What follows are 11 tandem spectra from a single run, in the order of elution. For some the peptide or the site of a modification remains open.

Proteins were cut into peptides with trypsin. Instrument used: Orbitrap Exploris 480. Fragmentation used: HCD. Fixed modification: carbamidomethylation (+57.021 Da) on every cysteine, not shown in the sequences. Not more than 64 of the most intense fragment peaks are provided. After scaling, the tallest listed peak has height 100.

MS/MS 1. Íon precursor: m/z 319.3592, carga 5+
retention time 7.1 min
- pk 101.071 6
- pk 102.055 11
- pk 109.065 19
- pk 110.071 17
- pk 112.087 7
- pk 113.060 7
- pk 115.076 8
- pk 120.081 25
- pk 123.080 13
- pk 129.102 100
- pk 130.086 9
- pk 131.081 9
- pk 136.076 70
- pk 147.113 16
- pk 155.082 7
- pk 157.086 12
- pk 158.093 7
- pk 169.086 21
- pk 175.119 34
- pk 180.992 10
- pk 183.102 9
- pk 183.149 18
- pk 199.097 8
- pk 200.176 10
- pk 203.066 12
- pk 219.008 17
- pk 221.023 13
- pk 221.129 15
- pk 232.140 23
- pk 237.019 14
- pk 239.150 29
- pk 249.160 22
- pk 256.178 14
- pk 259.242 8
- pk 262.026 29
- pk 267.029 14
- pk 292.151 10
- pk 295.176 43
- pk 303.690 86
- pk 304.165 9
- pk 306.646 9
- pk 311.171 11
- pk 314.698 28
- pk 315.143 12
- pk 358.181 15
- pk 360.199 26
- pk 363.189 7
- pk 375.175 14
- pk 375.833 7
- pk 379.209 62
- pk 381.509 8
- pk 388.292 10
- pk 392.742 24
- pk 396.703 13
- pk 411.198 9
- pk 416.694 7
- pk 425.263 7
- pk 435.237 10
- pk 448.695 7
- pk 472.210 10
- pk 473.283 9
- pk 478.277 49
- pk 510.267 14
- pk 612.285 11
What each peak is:
175.119  y1
239.150  b2-NH3
120.081  b2-NH3++
110.071  Imm-H
375.175  y7++
256.178  b2
612.285  y6
102.055  Imm-E
306.646  y6++
304.165  y2
416.694  y8-CH4SO++
112.087  Imm-R-NH3
158.093  y1-NH3
448.695  y8++
101.071  Imm-Q
Proposed sequence: VRIEAQM[Oxidation]HGGGHER - 90%
Mass error: -2.6 ppm
Matched intensity: 17%
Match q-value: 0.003
Measured neutral mass: 1591.760 Da

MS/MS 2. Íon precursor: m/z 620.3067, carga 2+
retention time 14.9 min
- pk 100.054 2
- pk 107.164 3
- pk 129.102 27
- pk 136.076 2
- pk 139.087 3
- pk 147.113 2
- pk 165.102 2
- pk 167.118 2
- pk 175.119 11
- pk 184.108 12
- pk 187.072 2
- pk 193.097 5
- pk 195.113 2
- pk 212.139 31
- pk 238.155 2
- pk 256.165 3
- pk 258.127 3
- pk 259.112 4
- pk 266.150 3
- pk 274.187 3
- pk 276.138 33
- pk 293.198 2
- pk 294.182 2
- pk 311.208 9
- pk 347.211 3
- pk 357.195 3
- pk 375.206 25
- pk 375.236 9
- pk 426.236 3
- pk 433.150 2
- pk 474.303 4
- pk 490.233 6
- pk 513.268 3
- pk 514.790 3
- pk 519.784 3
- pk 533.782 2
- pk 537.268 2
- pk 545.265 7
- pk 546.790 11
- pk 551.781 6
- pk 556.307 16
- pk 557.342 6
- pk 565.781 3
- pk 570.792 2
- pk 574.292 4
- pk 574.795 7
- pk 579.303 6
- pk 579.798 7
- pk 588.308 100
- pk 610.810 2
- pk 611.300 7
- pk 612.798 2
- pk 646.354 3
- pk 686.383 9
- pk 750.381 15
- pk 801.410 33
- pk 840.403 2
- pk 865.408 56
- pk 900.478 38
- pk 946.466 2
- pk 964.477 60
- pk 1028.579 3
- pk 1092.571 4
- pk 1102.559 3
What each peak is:
588.308  precursor-CH4SO++
964.477  y8
865.408  y7
900.478  y8-CH4SO
276.138  b2
801.410  y7-CH4SO
212.139  b2-CH4SO
375.206  b3
750.381  y6
175.119  y1
546.790  y9++
311.208  b3-CH4SO
375.236  y3
686.383  y6-CH4SO
611.300  precursor-H2O++
557.342  y5-CH4SO
490.233  b4
474.303  y4
259.112  b2-NH3
1092.571  y9
258.127  b2-H2O
347.211  a3
514.790  y9-CH4SO++
274.187  y2
357.195  b3-H2O
426.236  b4-CH4SO
1028.579  y9-CH4SO
946.466  y8-H2O
Proposed sequence: M[Oxidation]KVDEM[Oxidation]VTVR - 99%
Mass error: -0.8 ppm
Matched intensity: 76%
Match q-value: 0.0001
Measured neutral mass: 1238.599 Da

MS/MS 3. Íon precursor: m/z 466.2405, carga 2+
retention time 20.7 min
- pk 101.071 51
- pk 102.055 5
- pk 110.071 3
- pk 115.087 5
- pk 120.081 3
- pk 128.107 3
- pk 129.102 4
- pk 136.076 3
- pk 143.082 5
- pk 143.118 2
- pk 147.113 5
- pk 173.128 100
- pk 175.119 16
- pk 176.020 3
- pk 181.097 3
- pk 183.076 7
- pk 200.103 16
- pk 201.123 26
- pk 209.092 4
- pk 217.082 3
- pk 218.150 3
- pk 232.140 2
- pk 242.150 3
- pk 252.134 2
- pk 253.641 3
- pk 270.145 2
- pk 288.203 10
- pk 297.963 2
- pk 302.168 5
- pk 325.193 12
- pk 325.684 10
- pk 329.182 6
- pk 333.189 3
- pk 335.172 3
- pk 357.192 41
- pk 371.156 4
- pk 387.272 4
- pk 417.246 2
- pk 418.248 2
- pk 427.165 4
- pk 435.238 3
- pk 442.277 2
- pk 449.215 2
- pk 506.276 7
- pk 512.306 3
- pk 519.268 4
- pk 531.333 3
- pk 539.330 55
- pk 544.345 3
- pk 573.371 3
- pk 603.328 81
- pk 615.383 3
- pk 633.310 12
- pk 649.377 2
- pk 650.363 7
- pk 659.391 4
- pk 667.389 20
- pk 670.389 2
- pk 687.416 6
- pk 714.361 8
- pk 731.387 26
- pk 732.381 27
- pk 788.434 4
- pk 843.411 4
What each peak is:
101.071  Imm-Q
732.381  y6
175.119  y1
200.103  b2
633.310  y5
714.361  y6-H2O
183.076  b2-NH3
519.268  y4
843.411  y7-NH3
333.189  y3
232.140  y2
Proposed sequence: AQVNWTGR - 90%
Mass error: -0.8 ppm
Matched intensity: 22%
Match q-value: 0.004
Measured neutral mass: 930.466 Da

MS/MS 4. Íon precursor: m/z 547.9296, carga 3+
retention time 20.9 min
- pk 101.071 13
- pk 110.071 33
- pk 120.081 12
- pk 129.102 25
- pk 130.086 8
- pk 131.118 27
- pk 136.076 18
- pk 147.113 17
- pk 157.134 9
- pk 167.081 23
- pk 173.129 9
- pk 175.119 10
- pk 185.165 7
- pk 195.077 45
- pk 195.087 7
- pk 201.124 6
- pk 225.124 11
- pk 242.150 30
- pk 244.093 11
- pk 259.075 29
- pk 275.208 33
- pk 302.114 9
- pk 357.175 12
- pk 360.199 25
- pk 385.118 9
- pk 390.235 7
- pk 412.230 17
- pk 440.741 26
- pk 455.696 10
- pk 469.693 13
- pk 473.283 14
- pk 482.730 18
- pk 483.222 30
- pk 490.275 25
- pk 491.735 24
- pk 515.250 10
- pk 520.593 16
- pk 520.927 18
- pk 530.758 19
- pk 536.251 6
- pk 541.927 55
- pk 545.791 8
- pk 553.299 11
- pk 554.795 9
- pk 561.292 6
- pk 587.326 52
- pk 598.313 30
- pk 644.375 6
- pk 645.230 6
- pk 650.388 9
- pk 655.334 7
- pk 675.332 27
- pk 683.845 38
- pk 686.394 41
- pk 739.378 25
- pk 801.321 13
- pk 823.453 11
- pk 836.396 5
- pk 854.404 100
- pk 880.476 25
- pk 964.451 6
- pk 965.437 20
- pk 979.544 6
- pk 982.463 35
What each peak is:
541.927  precursor-H2O+++
587.326  y6
686.394  y7
683.845  y14++
110.071  Imm-H
598.313  y12++
259.075  b2-NH3
675.332  y14-NH3++
440.741  y9++
490.275  y10++
880.476  y9
360.199  y4
412.230  y8++
473.283  y5
469.693  b9-H2O++
801.321  b8-H2O
101.071  a1
823.453  y8
175.119  y1
554.795  y11++
545.791  y11-H2O++
655.334  y13++
195.087  internal-GH
645.230  b6-H2O
979.544  y10
Proposed sequence: QM[Oxidation]GNSEVGHVNLGAGR - 99%
Mass error: -1.2 ppm
Matched intensity: 44%
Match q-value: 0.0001
Measured neutral mass: 1640.767 Da
Likely co-fragmented peptide: IQDWYDKK (2+), giving y1 147.113, b2 242.150, y2 275.208, b3 357.175, y3 390.235, y4 553.299, y5 739.378, y6 854.404, y7 982.463

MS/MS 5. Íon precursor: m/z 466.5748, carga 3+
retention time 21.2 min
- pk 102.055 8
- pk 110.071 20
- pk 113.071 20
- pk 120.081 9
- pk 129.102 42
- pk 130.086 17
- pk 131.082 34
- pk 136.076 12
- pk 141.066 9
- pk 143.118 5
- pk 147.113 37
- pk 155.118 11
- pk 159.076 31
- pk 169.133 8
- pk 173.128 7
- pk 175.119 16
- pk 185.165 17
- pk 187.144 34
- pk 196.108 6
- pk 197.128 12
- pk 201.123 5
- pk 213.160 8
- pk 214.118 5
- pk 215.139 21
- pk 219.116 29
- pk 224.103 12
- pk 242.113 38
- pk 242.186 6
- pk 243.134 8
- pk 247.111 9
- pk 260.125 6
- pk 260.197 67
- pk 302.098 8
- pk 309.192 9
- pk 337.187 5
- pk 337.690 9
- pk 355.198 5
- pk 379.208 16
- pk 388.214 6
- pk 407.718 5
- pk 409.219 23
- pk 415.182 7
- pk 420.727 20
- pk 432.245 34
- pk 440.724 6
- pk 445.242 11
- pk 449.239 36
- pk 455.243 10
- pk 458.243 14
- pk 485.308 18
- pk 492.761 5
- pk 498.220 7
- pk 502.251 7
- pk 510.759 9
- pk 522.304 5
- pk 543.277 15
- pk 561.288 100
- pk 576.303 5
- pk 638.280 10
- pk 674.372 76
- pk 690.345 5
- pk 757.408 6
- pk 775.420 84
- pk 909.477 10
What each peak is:
260.197  y2
129.102  y1-H2O
147.113  y1
219.116  a2
110.071  Imm-H
485.308  y5
130.086  y1-NH3
445.242  precursor-CH4SO+++
455.243  y9++
909.477  y9
510.759  y10-H2O++
247.111  b2
102.055  Imm-E
242.186  y2-H2O
576.303  y11++
Proposed sequence: M[Oxidation]VLETGEHPGALK - 90%
Mass error: +0.4 ppm
Matched intensity: 26%
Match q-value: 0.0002
Measured neutral mass: 1396.703 Da

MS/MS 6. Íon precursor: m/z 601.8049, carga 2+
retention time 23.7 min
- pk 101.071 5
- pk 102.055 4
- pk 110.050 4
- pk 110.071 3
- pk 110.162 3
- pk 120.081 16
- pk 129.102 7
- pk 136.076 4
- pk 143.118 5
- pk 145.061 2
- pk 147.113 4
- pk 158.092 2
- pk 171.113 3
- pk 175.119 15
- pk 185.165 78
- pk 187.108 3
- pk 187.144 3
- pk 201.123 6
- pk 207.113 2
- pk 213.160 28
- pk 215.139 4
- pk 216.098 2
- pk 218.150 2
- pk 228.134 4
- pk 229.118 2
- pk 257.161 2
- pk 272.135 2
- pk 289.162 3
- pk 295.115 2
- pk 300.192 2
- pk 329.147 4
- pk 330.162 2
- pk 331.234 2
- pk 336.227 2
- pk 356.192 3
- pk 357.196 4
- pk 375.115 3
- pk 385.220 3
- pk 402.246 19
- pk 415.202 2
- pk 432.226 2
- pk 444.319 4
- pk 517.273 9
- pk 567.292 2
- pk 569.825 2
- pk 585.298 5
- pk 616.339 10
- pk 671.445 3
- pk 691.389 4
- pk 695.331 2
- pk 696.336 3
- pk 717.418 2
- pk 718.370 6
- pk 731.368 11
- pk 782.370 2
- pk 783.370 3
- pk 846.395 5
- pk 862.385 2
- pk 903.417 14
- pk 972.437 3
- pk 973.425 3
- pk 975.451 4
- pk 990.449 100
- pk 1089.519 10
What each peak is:
990.449  y9
185.165  a2
213.160  b2
402.246  y3
175.119  y1
903.417  y8
731.368  y6
1089.519  y10
616.339  y5
517.273  y4
201.123  internal-DL-CO
846.395  y7
228.134  internal-LN
187.108  internal-VS
973.425  y9-NH3
972.437  y9-H2O
289.162  y2
385.220  y3-NH3
375.115  internal-SGDD
229.118  internal-DL
145.061  internal-SG
272.135  y2-NH3
158.092  y1-NH3
300.192  b3
Proposed sequence: IVSGDDVDLNR - 99%
Mass error: +1.1 ppm
Matched intensity: 70%
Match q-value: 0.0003
Measured neutral mass: 1201.595 Da

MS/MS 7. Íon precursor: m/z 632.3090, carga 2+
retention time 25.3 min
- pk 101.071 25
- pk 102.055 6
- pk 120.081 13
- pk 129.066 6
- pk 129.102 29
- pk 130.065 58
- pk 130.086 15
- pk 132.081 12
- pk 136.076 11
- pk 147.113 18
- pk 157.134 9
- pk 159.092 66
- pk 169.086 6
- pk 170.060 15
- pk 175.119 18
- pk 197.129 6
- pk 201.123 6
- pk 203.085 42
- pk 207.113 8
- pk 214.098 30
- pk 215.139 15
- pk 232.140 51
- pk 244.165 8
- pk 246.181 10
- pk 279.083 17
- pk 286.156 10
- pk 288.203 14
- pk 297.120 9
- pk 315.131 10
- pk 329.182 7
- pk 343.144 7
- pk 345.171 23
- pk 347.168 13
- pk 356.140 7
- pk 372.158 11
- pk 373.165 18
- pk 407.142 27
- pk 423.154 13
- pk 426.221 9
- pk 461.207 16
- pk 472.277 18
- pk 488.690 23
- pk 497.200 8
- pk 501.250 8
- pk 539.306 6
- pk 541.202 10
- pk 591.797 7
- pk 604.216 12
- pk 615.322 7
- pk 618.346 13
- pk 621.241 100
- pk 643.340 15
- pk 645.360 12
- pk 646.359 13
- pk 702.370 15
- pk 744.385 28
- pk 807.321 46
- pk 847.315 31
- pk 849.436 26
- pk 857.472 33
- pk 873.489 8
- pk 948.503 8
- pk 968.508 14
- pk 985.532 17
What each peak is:
857.472  y8
129.102  y1-H2O
744.385  y7
407.142  b3
101.071  Imm-Q
147.113  y1
472.277  y4
985.532  y9
279.083  b2
130.086  y1-NH3
643.340  y6
968.508  y9-NH3
246.181  y2
343.144  b3-CH4SO
102.055  Imm-E
Proposed sequence: M[Oxidation]MQLTGNPEVK - 50%; alternatively MM[Oxidation]QLTGNPEVK - 45%
The site of the modification is ambiguous.
Measured neutral mass: 1262.603 Da

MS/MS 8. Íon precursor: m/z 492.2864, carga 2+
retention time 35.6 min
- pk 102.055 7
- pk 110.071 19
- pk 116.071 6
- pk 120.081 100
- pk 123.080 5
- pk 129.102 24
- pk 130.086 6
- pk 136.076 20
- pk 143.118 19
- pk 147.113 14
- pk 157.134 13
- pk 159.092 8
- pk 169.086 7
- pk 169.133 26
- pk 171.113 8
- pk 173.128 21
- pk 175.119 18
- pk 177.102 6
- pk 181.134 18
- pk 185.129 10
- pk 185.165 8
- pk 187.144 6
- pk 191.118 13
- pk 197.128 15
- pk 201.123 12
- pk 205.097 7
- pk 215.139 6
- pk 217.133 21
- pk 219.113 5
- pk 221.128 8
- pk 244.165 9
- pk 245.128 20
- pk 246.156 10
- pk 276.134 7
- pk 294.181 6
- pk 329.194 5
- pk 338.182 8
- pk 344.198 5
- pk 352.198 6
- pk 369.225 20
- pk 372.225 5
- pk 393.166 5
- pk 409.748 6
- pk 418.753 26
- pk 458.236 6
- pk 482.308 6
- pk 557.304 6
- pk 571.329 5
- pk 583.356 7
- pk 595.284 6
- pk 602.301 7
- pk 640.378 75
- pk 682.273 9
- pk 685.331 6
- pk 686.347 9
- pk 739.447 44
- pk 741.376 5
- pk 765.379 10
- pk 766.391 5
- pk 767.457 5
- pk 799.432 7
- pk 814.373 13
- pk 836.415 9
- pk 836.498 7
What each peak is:
120.081  Imm-F
640.378  y6
739.447  y7
169.133  internal-PV-CO
418.753  y8++
217.133  a2
369.225  y3
245.128  b2
175.119  y1
197.128  internal-PV
836.498  y8
583.356  y5
409.748  y8-H2O++
187.144  internal-TI-CO
352.198  y3-NH3
215.139  internal-TI
482.308  y4
344.198  b3
Proposed sequence: FPVGTIPPR - 99%
Mass error: -1.8 ppm
Matched intensity: 49%
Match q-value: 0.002
Measured neutral mass: 982.558 Da

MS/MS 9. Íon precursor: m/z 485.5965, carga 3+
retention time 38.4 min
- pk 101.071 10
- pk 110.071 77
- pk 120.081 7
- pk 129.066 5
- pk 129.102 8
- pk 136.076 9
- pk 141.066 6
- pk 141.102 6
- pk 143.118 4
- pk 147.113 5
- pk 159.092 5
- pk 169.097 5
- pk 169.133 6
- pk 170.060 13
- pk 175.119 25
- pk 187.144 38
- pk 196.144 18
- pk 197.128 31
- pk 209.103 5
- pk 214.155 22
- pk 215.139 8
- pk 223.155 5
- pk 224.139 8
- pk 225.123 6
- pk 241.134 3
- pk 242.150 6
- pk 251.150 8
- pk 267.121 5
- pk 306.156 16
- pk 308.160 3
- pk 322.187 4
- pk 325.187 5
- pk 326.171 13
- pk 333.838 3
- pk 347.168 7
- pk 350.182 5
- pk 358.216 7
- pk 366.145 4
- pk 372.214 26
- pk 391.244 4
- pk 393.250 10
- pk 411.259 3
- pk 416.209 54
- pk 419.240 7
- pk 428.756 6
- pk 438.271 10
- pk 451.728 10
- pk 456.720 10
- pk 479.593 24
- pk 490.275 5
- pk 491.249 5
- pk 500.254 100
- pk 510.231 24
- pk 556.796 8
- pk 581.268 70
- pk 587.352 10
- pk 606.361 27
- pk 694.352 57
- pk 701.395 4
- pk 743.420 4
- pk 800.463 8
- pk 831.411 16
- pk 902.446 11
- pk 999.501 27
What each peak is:
500.254  y9++
110.071  Imm-H
581.268  y5
694.352  y6
416.209  y7++
187.144  internal-LT-CO
197.128  internal-LT-H2O
606.361  b6-H2O
999.501  y9
372.214  b7-H2O++
175.119  y1
479.593  precursor-H2O+++
510.231  y4
214.155  a2
306.156  internal-PAH
831.411  y7
326.171  b3-NH3
902.446  y8
451.728  y8++
101.071  a1
438.271  b4-H2O
136.076  Imm-Y
556.796  y10++
251.150  internal-HL
215.139  internal-LT
224.139  b2-H2O
419.240  internal-IPAH
347.168  y3
428.756  b8-H2O++
242.150  b2
141.102  internal-PA-CO
225.123  b2-NH3
209.103  internal-AH
223.155  internal-HL-CO
325.187  b3-H2O
490.275  internal-PAHLA
491.249  y9-H2O++
169.097  internal-PA
743.420  b7-H2O
322.187  internal-AHL
Proposed sequence: QLTIPAHLAYGDR - 99%
Mass error: -0.1 ppm
Matched intensity: 84%
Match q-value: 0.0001
Measured neutral mass: 1453.768 Da

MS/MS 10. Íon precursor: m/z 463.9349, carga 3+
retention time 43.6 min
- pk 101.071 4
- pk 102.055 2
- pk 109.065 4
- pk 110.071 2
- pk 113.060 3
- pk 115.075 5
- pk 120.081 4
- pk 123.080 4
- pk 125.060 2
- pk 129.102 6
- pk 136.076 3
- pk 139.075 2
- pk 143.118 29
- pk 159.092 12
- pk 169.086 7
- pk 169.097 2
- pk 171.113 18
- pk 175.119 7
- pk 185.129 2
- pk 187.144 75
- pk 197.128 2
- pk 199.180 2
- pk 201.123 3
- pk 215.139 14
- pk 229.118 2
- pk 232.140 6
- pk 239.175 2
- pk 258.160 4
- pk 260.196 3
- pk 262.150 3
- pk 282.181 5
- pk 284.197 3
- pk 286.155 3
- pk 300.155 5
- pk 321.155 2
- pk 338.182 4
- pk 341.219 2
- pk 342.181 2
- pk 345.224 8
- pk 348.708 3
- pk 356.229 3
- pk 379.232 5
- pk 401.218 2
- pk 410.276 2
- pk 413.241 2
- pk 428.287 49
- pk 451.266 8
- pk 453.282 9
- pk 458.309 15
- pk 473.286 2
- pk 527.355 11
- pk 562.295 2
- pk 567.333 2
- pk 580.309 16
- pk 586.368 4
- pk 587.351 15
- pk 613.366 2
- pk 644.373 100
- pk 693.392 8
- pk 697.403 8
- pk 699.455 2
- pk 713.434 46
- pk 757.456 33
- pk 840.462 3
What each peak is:
580.309  y4
453.282  b4
693.392  y5
451.266  y3
697.403  b6
175.119  y1
120.081  Imm-F
338.182  y2
356.229  b3
136.076  Imm-Y
840.462  y6
321.155  y2-NH3
562.295  y4-H2O
102.055  Imm-E
Proposed sequence: NKLPPFIEIYR - 90%
Mass error: +0.9 ppm
Matched intensity: 13%
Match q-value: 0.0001
Measured neutral mass: 1388.783 Da
Likely co-fragmented peptide: TLWVPALK (2+), giving b2 215.139, y2 260.196, b3 401.218, y4 428.287, y5 527.355, y6 713.434

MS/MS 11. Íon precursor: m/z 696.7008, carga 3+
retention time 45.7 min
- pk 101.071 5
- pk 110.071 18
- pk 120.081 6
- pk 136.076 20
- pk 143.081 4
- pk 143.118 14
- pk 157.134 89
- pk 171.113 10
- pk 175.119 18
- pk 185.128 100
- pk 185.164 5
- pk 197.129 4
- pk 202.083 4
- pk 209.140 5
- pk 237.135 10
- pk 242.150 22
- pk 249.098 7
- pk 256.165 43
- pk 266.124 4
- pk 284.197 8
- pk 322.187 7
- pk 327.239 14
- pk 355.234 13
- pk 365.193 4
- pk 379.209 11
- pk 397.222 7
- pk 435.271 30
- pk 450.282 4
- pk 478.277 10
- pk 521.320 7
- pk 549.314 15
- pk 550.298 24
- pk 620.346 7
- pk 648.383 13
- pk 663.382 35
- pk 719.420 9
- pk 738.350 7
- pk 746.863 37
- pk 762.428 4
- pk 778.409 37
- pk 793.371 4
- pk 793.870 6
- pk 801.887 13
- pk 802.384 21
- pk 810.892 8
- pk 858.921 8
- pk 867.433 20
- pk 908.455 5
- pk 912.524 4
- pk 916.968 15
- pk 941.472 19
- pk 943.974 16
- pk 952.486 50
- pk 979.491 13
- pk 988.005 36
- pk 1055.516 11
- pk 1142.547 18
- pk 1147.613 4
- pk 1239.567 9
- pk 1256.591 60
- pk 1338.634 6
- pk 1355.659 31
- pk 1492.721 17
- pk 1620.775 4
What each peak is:
185.128  b2
157.134  a2
1256.591  y10
952.486  y16++
256.165  b3
746.863  y12++
778.409  y6
988.005  y17++
663.382  y5
1355.659  y11
435.271  y3
550.298  y4
242.150  internal-LQ
802.384  y13-NH3++
867.433  y14++
136.076  Imm-Y
941.472  y7
175.119  y1
110.071  Imm-H
1142.547  y9
1492.721  y12
943.974  y16-NH3++
916.968  y15++
143.118  internal-AV-CO
327.239  a4
355.234  b4
979.491  y17-NH3++
801.887  y13-H2O++
379.209  internal-LQH
1055.516  y8
171.113  internal-AV
237.135  internal-HV
478.277  internal-VLQH
1239.567  y10-NH3
858.921  y14-NH3++
284.197  internal-AVL
810.892  y13++
738.350  y12-NH3++
322.187  y2
120.081  Imm-F
1338.634  y11-NH3
209.140  internal-HV-CO
101.071  Imm-Q
908.455  y15-NH3++
143.081  internal-AA
266.124  internal-QH
365.193  internal-QHV
1147.613  b11
1620.775  y13
202.083  internal-NS
Proposed sequence: IAAVLQHVNSNYDIDLFR - 99%
Mass error: +0.3 ppm
Matched intensity: 91%
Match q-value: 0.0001
Measured neutral mass: 2087.081 Da